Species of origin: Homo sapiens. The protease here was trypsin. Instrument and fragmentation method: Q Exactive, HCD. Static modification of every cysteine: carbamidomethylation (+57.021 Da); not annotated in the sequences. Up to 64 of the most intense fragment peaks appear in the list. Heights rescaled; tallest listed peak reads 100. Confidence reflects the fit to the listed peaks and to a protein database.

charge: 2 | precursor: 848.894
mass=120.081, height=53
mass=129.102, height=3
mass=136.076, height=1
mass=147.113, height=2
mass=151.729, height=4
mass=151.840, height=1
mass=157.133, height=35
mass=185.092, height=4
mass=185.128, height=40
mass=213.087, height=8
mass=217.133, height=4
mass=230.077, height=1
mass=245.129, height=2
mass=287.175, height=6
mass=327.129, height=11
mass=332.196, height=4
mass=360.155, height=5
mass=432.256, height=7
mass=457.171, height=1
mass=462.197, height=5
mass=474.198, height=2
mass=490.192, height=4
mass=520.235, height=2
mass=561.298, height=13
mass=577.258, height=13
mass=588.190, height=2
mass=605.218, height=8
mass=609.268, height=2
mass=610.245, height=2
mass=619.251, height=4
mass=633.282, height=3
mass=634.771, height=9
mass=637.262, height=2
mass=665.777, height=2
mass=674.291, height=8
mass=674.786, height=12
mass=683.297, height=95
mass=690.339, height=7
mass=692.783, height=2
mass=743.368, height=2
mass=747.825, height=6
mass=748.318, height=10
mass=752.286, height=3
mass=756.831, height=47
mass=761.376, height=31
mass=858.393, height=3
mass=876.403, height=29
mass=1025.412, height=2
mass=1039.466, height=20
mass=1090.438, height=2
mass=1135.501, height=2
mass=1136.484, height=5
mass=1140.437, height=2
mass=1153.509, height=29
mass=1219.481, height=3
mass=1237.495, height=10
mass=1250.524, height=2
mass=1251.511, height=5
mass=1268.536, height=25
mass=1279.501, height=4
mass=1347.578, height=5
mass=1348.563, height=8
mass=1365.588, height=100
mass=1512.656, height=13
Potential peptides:
1. AIFPDNYDAEEREK | 0.99
Calculated monoisotopic mass: 1695.7740 Da | Explained intensity: 92% | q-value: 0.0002 | Source protein: Inactive ADP-ribosyltransferase ARH2 (ADPRHL1, Q8NDY3) | Taxon: Homo sapiens | Measured neutral mass: 1695.773 Da | Stretches of unproven order: A1-I2, R12-E13
Assigned peaks: y11 (1365.59); y11(2+) (683.30); imm F (120.08); y12(2+) (756.83); b2 (185.13); a2 (157.13); y6 (761.38); y7 (876.40); y9 (1153.51); y10 (1268.54); y8 (1039.47); y9(2+) (577.26); y4 (561.30); y12 (1512.66); y11-17(2+) (674.79); PDN internal (327.13); y12-17(2+) (748.32); y10(2+) (634.77); PD internal (213.09); y11-18(2+) (674.29); y11-17 (1348.56); PDNYD internal (605.22); y5 (690.34); y3 (432.26); y12-18(2+) (747.83); y11-18 (1347.58); b10 (1136.48); FPD internal (360.16); y10-17 (1251.51); b3 (332.20); PDNY internal (490.19); FP-28 internal (217.13); PD-28 internal (185.09); y7-18 (858.39); y1-18 (129.10); y10-18 (1250.52); FP internal (245.13); FPDN internal (474.20); y1 (147.11); y9-18 (1135.50); y6-18 (743.37); y8(2+) (520.24); imm Y (136.08); DN internal (230.08)